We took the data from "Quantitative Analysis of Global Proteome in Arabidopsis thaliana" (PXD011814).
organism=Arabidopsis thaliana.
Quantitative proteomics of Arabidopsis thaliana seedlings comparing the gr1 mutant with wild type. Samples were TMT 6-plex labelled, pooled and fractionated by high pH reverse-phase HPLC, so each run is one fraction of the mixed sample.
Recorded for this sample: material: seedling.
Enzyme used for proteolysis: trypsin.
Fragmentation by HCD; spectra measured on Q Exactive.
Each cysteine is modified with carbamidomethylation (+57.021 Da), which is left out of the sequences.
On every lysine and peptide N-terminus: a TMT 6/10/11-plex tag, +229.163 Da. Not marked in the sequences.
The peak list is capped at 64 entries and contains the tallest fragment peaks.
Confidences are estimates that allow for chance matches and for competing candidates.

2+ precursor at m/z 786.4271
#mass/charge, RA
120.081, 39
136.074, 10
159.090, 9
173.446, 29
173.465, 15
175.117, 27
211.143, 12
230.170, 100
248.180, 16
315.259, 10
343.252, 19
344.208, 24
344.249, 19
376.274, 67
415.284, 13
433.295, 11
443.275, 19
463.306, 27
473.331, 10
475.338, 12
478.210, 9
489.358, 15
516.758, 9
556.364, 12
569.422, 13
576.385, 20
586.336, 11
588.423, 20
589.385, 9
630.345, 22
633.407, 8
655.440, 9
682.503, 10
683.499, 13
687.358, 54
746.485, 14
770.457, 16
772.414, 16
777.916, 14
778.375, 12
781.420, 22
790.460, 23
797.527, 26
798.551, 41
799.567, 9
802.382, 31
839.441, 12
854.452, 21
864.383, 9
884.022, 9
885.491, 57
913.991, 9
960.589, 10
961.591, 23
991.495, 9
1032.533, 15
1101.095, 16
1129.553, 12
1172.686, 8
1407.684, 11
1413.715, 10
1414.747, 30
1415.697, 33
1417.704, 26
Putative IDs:
1. NVLVDDFFFAR: secure
Modified residues: only the fixed ones
Precursor mass error: +3.2 ppm
Intensity explained: 35%
Cleavages seen: 8 of 10
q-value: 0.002
Precursor neutral mass: 1570.840 Da
Order not fixed by the main ion series: F8-A10
Interpreted peaks:
imm(F): 120.081
y1: 175.117
tag ion: 230.170
b1: 344.208
a2: 415.284
b2: 443.275
b3: 556.364
b4: 655.440
y5: 687.358
b5: 770.457
precursor-NH3++: 777.916
y6: 802.382
b6: 885.491
b7: 1032.533
y9: 1129.553